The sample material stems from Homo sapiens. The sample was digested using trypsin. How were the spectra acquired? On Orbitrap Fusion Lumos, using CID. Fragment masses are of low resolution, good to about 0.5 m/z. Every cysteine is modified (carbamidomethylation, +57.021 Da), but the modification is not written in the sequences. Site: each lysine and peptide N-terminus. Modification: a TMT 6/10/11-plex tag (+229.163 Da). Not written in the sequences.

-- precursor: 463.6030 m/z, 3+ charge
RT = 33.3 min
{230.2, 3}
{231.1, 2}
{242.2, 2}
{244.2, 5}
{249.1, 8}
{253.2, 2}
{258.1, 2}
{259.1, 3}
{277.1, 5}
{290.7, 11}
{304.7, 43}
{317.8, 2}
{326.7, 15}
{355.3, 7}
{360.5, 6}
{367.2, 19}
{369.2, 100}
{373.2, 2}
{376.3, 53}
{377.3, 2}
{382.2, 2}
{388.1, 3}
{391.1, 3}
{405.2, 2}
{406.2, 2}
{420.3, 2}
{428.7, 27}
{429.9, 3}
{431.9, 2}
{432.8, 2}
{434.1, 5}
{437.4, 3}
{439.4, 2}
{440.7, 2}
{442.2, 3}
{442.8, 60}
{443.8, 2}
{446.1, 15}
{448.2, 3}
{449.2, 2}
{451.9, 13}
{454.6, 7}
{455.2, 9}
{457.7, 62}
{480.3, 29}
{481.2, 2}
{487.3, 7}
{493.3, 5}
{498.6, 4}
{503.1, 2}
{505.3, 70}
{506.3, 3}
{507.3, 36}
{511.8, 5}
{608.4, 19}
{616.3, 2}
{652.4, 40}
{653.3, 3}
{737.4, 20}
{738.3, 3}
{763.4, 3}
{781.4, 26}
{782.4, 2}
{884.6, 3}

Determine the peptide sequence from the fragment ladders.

The neutral mass is 1387.787 Da for the 3+ precursor at m/z 463.6030.

y series, reading in from the C-terminus, initial value water plus a proton (19.018):
y1 376.3: +357.3 = K(+229.16)
y2 505.3: +129.0 = E
y3 652.4: +147.1 = F
y4 781.4: +129.0 = E
Remainder from the last y ion to MH+: 607.4 = a gap that this step does not resolve

Here is the b series, read from the N-terminus and starting from a proton (1.007):
b1 367.2: +366.2 = H with the terminal +229.16
b2 480.3: +113.1 = L/I
b3 608.4: +128.1 = Q
b4 737.4: +129.0 = E
b5 884.6: +147.2 = F
Step from the final b ion to the whole peptide (MH+ - H2O): 486.2 = a gap that fits E + K(+229.16) (order open)

So the match is HIQEFEK, and its mass works out to 1387.787 Da. The ladders do not distinguish L from I.

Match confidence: firm
Peak assignments: b4++ (369.2) | y2+ (505.3) | p-H2O+++ (457.7) | b5++ (442.8) | y1+ (376.3) | b3++ (304.7) | y3+ (652.4) | b6++ (507.3) | b2+ (480.3) | y4+ (781.4) | b4+ (737.4) | b1+ (367.2) | b3+ (608.4) | y3++ (326.7) | y5++ (455.2) | y2-H2O+ (487.3) | y6++ (511.8) | y2+ 13C (506.3) | y4-H2O+ (763.4) | y3+ 13C (653.3) | b4+ 13C (738.3) | y4++ (391.1) | b5+ (884.6) | y1+ 13C (377.3) | b2+ 13C (481.2) | y4+ 13C (782.4)